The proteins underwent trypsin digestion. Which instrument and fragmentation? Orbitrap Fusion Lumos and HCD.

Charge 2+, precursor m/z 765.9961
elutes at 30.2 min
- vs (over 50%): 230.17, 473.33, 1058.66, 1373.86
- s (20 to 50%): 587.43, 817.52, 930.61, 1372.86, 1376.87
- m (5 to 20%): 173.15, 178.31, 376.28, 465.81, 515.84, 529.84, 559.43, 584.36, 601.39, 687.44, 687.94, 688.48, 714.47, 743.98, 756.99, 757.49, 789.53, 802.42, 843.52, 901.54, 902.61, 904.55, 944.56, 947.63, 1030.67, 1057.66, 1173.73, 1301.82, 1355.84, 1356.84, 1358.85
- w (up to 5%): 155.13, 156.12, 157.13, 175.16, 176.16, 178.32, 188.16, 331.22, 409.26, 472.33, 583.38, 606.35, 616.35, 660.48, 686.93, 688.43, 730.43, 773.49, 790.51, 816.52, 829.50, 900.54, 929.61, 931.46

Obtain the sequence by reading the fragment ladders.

In neutral form, the 2+ precursor at m/z 765.9961 has a mass of 1529.978 Da.

For the y series, read from the C-terminus and start from water plus a proton (19.018):
y1 376.28: +357.26 = K(+229.16)
y2 473.33: +97.05 = P
y3 601.39: +128.06 = Q
y4 714.47: +113.08 = L/I
y5 843.52: +129.05 = E
y6 944.56: +101.04 = T
Subtract the last y ion from the whole peptide (MH+): 586.42 = K(+229.16) with the terminal +229.16

We read the b series from the N-terminus, starting from a proton (1.007):
b1 587.43: +586.42 = K(+229.16) with the terminal +229.16
b2 688.48: +101.05 = T
b3 817.52: +129.04 = E
b4 930.61: +113.09 = L/I
b5 1058.66: +128.05 = Q
How far from the last b ion to MH+ minus water? 454.31 = a mass that would fit K(+229.16) + P

The peptide comes out as (+229.16)-K(+229.16)TELQPK(+229.16), calculated mass 1529.975 Da. The ladders do not distinguish L from I.

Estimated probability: 0.99
Ion assignments: 230.17 -> intact tag, 376.28 -> y1, 465.81 -> b4(2+), 473.33 -> y2, 529.84 -> b5(2+), 559.43 -> a1, 583.38 -> y3-H2O, 584.36 -> y3-NH3, 587.43 -> b1, 601.39 -> y3, 660.48 -> a2, 688.48 -> b2, 714.47 -> y4, 756.99 -> precursor-H2O(2+), 757.49 -> precursor-NH3(2+), 789.53 -> a3, 817.52 -> b3, 843.52 -> y5, 902.61 -> a4, 930.61 -> b4, 944.56 -> y6, 1030.67 -> a5, 1058.66 -> b5
Probably mixed in: (+229.16)-TGVEADEPQK(+229.16), charge 2, m/z 766.42; its peaks: 616.35 -> b4, 730.43 -> y4, 802.42 -> b6, 931.46 -> b7